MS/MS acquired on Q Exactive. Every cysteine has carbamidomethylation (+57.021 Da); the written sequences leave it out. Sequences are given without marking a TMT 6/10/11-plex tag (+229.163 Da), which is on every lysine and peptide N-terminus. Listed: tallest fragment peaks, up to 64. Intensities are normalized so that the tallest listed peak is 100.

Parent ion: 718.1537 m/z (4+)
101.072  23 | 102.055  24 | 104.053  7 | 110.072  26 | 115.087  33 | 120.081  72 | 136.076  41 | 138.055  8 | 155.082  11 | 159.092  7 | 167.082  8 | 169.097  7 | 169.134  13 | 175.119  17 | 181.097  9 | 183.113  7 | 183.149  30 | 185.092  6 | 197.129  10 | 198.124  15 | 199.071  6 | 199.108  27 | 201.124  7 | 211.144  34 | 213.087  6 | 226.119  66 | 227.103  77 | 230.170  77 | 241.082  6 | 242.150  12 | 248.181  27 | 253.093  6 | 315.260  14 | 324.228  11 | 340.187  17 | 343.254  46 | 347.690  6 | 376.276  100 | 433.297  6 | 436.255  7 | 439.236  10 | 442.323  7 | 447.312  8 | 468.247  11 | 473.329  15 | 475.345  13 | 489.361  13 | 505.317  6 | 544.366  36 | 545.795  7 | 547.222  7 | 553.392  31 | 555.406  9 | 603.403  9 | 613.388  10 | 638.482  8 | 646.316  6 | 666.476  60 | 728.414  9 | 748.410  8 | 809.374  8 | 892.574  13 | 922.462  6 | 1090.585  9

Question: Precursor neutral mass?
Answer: Applying (m/z − 1.00728) × 4 yields 2868.586 Da.

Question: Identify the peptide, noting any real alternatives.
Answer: LPLLPELQPQPLLPQHDS[+79.9663]PAK
Confidence: secure, 99%
Alternative assignments: none found

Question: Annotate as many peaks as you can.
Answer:
ion	m/z
imm(Q)	101.072
imm(E)	102.055
imm(H)	110.072
whole tag	230.170
a1	315.260
int. PLL	324.228
int. LPE	340.187
b1	343.254
y1	376.276
int. PQPL	436.255
y2	447.312
int. PELQ	468.247
y3	544.366
y8-98^2+	545.795
b3	553.392
y4-98	613.388
a4	638.482
b4	666.476
y5-98	728.414
b6	892.574
y8-98	1090.585

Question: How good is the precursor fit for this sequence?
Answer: The error is -2.2 ppm, given a calculated m/z of 718.1553.

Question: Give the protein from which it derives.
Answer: Pantothenate kinase 1 (PANK1, Q8TE04), residues 198 to 218.

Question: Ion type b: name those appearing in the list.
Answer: b1, b3, b4 and b6.

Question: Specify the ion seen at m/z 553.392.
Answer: m/z 553.392 is due to b3, that is, the first 3 residues (LPL), charge 1+.